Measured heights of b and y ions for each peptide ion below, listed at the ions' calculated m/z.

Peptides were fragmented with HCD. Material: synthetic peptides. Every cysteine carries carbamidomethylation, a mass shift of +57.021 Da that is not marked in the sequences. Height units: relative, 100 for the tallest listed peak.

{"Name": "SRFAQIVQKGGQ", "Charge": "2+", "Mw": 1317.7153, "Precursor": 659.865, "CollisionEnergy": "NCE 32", "ions": {"147.076": [56, "y1"], "204.098": [6, "y2"], "244.140": [6, "b2"], "261.119": [9, "y3"], "352.198": [8, "b6(2+)"], "389.214": [47, "y4"], "462.246": [8, "b4"], "517.273": [19, "y5"], "558.320": [28, "b10(2+)"], "586.830": [34, "b11(2+)"], "590.305": [41, "b5"], "616.341": [13, "y6"], "703.389": [59, "b6"], "802.457": [94, "b7"], "930.516": [100, "b8"], "1058.611": [19, "b9"], "1172.653": [11, "b11"]}}

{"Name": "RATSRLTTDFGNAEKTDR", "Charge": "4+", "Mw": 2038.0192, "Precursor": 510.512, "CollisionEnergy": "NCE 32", "ions": {"175.119": [26, "y1"], "260.148": [11, "y4(2+)"], "360.188": [16, "y6(2+)"], "391.194": [47, "y3"], "417.209": [5, "y7(2+)"], "501.770": [100, "b9(2+)"], "519.289": [47, "y4"], "575.304": [21, "b10(2+)"], "603.815": [58, "b11(2+)"], "622.310": [11, "b17(3+)"], "628.313": [5, "y17(3+)"], "648.331": [26, "y5"], "660.836": [68, "b12(2+)"], "696.355": [26, "b13(2+)"], "719.368": [11, "y6"], "760.876": [26, "b14(2+)"]}}

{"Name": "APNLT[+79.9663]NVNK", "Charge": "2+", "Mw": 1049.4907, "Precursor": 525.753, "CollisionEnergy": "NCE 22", "ions": {"147.113": [12, "y1"], "169.097": [11, "b2"], "261.156": [14, "y2"], "283.140": [5, "b3"], "360.224": [2, "y3"], "396.224": [8, "b4"], "441.708": [7, "y7(2+)"], "474.267": [8, "y4"], "490.234": [100, "y8(2+)"], "655.281": [10, "y5"], "768.365": [8, "y6"], "790.349": [10, "b7"], "882.408": [28, "y7"], "904.392": [10, "b8"], "979.461": [3, "y8"]}}

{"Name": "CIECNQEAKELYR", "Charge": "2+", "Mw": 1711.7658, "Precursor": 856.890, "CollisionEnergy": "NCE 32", "ions": {"175.119": [34, "y1"], "274.122": [76, "b2"], "338.182": [32, "y2"], "403.165": [50, "b3"], "451.266": [46, "y3"], "518.775": [3, "y8(2+)"], "563.195": [10, "b4"], "575.796": [9, "y9(2+)"], "580.309": [53, "y4"], "655.812": [43, "y10(2+)"], "677.238": [8, "b5"], "708.404": [37, "y5"], "720.333": [55, "y11(2+)"], "776.875": [15, "y12(2+)"], "779.441": [63, "y6"], "805.297": [8, "b6"], "908.484": [50, "y7"], "934.339": [4, "b7"], "1036.542": [38, "y8"], "1150.585": [52, "y9"], "1262.514": [5, "b10"], "1310.616": [72, "y10"], "1375.598": [4, "b11"], "1439.658": [100, "y11"], "1538.661": [3, "b12"]}}

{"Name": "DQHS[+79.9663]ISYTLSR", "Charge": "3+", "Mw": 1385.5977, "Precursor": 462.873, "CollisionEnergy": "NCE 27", "ions": {"175.119": [9, "y1"], "188.121": [2, "y3(2+)"], "238.645": [6, "y4(2+)"], "244.093": [3, "b2"], "262.151": [27, "y2"], "320.177": [7, "y5(2+)"], "374.637": [8, "b6(2+)"], "375.235": [59, "y3"], "381.152": [7, "b3"], "476.283": [100, "y4"], "506.692": [3, "b8(2+)"], "548.150": [4, "b4"], "639.346": [42, "y5"], "661.234": [4, "b5"], "726.378": [8, "y6"], "748.266": [11, "b6"], "911.329": [2, "b7"], "1125.461": [2, "b9"]}}

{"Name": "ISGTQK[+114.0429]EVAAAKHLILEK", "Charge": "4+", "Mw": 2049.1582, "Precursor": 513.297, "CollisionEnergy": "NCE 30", "ions": {"147.113": [21, "y1"], "201.123": [25, "b2"], "258.145": [9, "b3"], "276.155": [10, "y2"], "359.193": [3, "b4"], "365.229": [2, "y10(3+)"], "376.737": [14, "y6(2+)"], "389.239": [11, "y3"], "398.252": [2, "y11(3+)"], "429.719": [3, "b7(2+)"], "440.784": [5, "y7(2+)"], "476.303": [12, "y8(2+)"], "479.254": [2, "b8(2+)"], "487.251": [4, "b5"], "502.324": [7, "y4"], "511.821": [24, "y9(2+)"], "521.979": [5, "y13(3+)"], "547.340": [57, "y10(2+)"], "564.665": [6, "y14(3+)"], "592.344": [22, "b16(3+)"], "596.874": [33, "y11(2+)"], "598.348": [30, "y15(3+)"], "615.408": [7, "y5"], "617.355": [30, "y16(3+)"], "646.365": [100, "y17(3+)"], "661.396": [28, "y12(2+)"], "718.386": [7, "b13(2+)"], "729.389": [4, "b6"], "752.466": [23, "y6"], "774.928": [5, "b14(2+)"], "782.464": [22, "y13(2+)"], "831.470": [5, "b15(2+)"], "846.494": [7, "y14(2+)"], "858.432": [7, "b7"], "880.561": [5, "y7"], "897.018": [5, "y15(2+)"], "951.599": [5, "y8"], "1022.636": [4, "y9"], "1093.673": [2, "y10"]}}

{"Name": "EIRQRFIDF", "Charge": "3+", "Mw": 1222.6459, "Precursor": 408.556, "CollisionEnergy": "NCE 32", "ions": {"166.086": [100, "y1"], "243.134": [5, "b2"], "281.113": [11, "y2"], "342.201": [47, "b5(2+)"], "415.735": [32, "b6(2+)"], "472.277": [15, "b7(2+)"], "491.267": [5, "y7(2+)"], "529.791": [96, "b8(2+)"]}}

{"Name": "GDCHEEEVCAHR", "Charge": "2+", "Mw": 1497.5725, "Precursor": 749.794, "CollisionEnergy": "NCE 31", "ions": {"175.119": [32, "y1"], "312.178": [21, "y2"], "383.215": [16, "y3"], "470.145": [21, "b4"], "543.246": [36, "y4"], "583.754": [58, "y9(2+)"], "599.188": [30, "b5"], "642.314": [32, "y5"], "663.769": [100, "y10(2+)"], "728.230": [20, "b6"], "771.357": [21, "y6"], "900.399": [75, "y7"], "1029.442": [76, "y8"], "1166.501": [24, "y9"], "1324.468": [13, "b11"]}}

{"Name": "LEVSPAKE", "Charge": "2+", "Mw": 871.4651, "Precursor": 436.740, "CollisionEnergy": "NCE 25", "ions": {"148.060": [4, "y1"], "243.134": [86, "b2"], "266.142": [2, "y5(2+)"], "276.155": [7, "y2"], "315.676": [2, "y6(2+)"], "342.202": [8, "b3"], "347.193": [2, "y3"], "429.234": [4, "b4"], "444.245": [35, "y4"], "531.277": [40, "y5"], "597.324": [2, "b6"], "630.346": [100, "y6"], "759.388": [24, "y7"]}}

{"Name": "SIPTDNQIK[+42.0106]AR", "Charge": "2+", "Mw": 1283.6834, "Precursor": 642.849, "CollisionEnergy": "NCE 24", "ions": {"201.123": [2, "b2"], "416.262": [2, "y3"], "529.346": [1, "y4"], "542.791": [100, "y9(2+)"], "771.447": [1, "y6"], "886.474": [3, "y7"], "987.522": [2, "y8"], "1084.575": [9, "y9"]}}

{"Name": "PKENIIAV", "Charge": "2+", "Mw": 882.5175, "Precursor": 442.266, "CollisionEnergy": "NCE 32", "ions": {"118.086": [70, "y1"], "189.123": [100, "y2"], "226.155": [22, "b2"], "291.666": [8, "b5(2+)"], "302.207": [2, "y3"], "348.208": [2, "b6(2+)"], "355.198": [10, "b3"], "469.241": [23, "b4"], "582.325": [98, "b5"], "695.409": [35, "b6"], "766.446": [18, "b7"], "786.472": [1, "y7"]}}

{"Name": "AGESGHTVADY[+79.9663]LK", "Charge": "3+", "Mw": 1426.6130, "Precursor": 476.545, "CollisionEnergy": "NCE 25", "ions": {"129.066": [17, "b2"], "147.113": [5, "y1"], "258.108": [3, "b3"], "345.140": [1, "b4"], "503.227": [5, "y3"], "513.736": [7, "y8(2+)"], "542.247": [6, "y9(2+)"], "585.763": [37, "y10(2+)"], "618.253": [8, "y4"], "650.284": [25, "y11(2+)"], "678.795": [100, "y12(2+)"], "689.291": [17, "y5"], "788.359": [6, "y6"], "889.407": [9, "y7"]}}